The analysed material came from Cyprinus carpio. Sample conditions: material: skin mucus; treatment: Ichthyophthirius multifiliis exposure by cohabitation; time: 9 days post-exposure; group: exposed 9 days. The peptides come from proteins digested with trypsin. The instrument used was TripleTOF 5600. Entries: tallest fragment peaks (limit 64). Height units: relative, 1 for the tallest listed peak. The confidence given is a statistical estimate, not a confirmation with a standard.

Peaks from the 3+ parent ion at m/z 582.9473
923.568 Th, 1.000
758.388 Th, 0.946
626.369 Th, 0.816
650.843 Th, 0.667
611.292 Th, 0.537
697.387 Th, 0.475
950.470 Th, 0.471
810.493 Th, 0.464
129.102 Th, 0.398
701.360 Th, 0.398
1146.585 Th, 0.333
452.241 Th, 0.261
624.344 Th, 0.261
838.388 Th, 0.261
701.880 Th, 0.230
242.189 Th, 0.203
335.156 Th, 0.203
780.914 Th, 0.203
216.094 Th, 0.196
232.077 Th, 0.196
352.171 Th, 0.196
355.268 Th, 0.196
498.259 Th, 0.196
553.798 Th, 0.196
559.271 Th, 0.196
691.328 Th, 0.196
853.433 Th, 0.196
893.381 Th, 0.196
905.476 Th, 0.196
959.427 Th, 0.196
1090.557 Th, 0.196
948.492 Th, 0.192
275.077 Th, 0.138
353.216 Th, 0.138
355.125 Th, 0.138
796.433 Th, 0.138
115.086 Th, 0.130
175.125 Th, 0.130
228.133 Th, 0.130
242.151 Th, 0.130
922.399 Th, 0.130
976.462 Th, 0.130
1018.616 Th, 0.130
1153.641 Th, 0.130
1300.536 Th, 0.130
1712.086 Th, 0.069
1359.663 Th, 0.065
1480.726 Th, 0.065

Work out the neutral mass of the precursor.
1745.820 Da = 3 × (m/z − 1.00728).

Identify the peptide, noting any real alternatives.
1) AC(cam)NTHGRPLELYC(cam)R, probability 99%

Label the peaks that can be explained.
{"758.388": "y12++", "650.843": "y10++", "611.292": "y4", "950.470": "y7", "701.360": "y11++", "1146.585": "y9-NH3", "452.241": "internal THGR", "838.388": "y13++", "335.156": "y2", "232.077": "b2", "553.798": "y8++", "559.271": "y13+++", "853.433": "y6"}